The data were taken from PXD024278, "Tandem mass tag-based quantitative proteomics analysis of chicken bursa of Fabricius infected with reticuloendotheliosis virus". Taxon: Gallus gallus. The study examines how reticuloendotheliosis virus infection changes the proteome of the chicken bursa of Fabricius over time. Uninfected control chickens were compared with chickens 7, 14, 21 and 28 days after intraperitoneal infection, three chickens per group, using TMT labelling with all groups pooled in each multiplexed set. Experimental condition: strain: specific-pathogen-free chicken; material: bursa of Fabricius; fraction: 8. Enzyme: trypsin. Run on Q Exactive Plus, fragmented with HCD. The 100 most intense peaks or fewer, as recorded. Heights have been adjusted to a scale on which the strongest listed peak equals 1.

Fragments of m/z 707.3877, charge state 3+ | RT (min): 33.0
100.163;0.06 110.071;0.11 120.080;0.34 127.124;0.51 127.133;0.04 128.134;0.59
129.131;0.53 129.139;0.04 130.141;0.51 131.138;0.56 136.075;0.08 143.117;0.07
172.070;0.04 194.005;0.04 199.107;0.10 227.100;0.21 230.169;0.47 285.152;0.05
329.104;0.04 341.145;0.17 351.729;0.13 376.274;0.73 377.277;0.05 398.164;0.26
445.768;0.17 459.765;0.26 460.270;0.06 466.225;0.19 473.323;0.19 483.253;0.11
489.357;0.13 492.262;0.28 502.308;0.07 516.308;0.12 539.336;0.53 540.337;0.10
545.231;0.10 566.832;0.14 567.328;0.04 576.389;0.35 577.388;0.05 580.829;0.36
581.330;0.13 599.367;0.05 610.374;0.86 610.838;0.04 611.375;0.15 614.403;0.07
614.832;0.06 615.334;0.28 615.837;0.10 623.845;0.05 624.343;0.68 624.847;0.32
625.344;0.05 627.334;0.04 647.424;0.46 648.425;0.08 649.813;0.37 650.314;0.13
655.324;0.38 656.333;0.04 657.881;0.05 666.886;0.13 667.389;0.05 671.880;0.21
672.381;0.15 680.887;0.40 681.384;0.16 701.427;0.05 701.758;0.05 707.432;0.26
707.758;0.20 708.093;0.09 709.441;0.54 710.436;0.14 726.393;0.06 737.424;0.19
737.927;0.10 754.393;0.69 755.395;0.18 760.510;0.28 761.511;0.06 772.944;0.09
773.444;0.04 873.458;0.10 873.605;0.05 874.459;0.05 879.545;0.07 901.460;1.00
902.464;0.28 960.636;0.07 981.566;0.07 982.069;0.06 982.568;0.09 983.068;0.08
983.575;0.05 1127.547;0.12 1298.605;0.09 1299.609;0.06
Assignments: y1 +K(+229.16) (376.274), y2 +Y (539.336), y3 +A (610.374), y4 +V (709.441), y6 +GL (879.545), b2 +(+229.16)-FD (492.262), b3 +Y (655.324), b4 +V (754.393), b5 +F (901.460), b7 +PE (1127.547), a3 (627.334), a4 (726.393), int(NG) (172.070), int(PE-CO) (199.107), int(PE) (227.100), int(NGL) (285.152), int(PEN) (341.145), int(PENG) (398.164), immonium F (120.080), immonium Y (136.075), tag ion (230.169), reporter (127.124), reporter (127.133), reporter (128.134), reporter (129.131), reporter (129.139), reporter (130.141), reporter (131.138), y1 iso1 (377.277), y2 iso1 (540.337), y3 iso1 (611.375), b3 iso1 (656.333), b4 iso1 (755.395), b5 iso1 (902.464)
Call: (+229.16)-FDYVFPENGLVAYK(+229.16) (confidence 99%)
Modified residues: a TMT 6/10/11-plex tag on the N-terminus and a TMT 6/10/11-plex tag on K14; Molecular formula: C97[13C]8H152N18[15N]2O26; Theoretical neutral mass: 2119.1396 Da; Error: +0.8 ppm; Share of listed intensity explained: 54%; Cleavages seen: 10 of 13; Measured neutral mass: 2119.141 Da; Order not fixed by the main ion series: F1-D2, P6-E7, G9-L10